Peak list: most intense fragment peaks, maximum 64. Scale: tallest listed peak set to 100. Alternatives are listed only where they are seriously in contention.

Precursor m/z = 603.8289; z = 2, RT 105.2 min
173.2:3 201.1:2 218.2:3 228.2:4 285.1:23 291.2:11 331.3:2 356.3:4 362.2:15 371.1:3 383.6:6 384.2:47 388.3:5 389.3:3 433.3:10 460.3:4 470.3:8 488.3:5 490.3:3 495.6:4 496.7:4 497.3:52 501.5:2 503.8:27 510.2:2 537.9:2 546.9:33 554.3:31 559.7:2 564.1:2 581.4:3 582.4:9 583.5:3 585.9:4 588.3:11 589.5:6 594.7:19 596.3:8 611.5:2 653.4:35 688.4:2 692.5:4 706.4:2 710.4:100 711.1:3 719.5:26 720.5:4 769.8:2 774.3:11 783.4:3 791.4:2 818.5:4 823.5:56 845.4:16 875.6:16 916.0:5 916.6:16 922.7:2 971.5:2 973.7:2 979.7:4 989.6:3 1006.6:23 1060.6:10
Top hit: (carb)-AIGVLGGYAAGSK (probable)
Elemental formula: C53H87N15O17
Calculated mass: 1205.6404 Da
Bonds covered: 12 of 12
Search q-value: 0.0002
Protein match: 8-amino-7-oxononanoate synthase 1 (kbl, O31777)
Protein positions: 241-253
Taxon: Bacillus subtilis
Observed mass: 1205.643 Da
What each peak is:
- 710.4: y8
- 823.5: y9
- 497.3: b5
- 384.2: b4
- 653.4: y7
- 546.9: y12++
- 554.3: b6
- 285.1: b3
- 594.7: p-H2O++
- 916.6: b10
- 845.4: b9
- 362.2: y4
- 291.2: y3
- 774.3: b8
- 1060.6: b12
- 433.3: y5
- 596.3: y6
- 228.2: b2
- 490.3: y11++
- 611.5: b7
- 973.7: b11

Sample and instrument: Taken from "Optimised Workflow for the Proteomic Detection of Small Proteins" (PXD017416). The sample is from Bacillus subtilis subsp. subtilis str. 168. The sample: strain: 168 trp+; material: cells; extract: Lys-C digest; method: LTQ Orbitrap Elite, CID. Frag. method: CID. Fragment m/z values are accurate only to about 0.5.